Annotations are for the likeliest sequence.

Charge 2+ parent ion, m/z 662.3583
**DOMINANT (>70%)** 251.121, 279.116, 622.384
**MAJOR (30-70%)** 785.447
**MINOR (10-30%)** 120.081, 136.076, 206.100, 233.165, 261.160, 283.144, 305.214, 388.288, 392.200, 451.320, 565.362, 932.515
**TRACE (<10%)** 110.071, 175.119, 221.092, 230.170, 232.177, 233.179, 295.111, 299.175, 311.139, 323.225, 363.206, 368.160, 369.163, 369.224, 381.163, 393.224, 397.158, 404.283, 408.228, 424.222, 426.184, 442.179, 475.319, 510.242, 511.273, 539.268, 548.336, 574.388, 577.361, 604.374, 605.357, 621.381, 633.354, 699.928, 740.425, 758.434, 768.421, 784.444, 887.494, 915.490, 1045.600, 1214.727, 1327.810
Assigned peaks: 451.320: y1 +K(+304.21), 565.362: y2 +N, 622.384: y3 +G, 785.447: y4 +Y, 393.224: y4++, 932.515: y5 +F, 1045.600: y6 +I, 279.116: b2 +MF, 392.200: b3 +I, 539.268: b4 +F, 548.336: y2-NH3, 604.374: y3-H2O, 605.357: y3-NH3, 768.421: y4-NH3, 915.490: y5-NH3, 251.121: a2, 511.273: a4, 221.092: internal YG, 233.165: internal FI-CO, 261.160: internal FI, 283.144: internal FY-CO, 311.139: internal FY, 368.160: internal FYG, 408.228: internal FIF, 424.222: internal IFY, 120.081: imm F, 136.076: imm Y, 305.214: intact tag
Suggested sequence: MFIFYGNK(+304.21)
Confidence: high, 99%
Other contenders: -
Precursor mass error: +0.2 ppm
Explained intensity: 86%
Backbone bonds with an ion: 6 of 7
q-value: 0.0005
Taxon: Rattus norvegicus

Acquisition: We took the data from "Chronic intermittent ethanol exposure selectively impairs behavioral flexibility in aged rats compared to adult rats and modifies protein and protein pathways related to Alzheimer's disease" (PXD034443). Organism: Rattus norvegicus. Recorded for this sample: material: hippocampus; time: young adult (8 weeks old at start); tmt mix: ethanol gavage and water gavage rats; fraction: 19. Protein digestion was performed with trypsin. Note that the instrument was Q Exactive HF.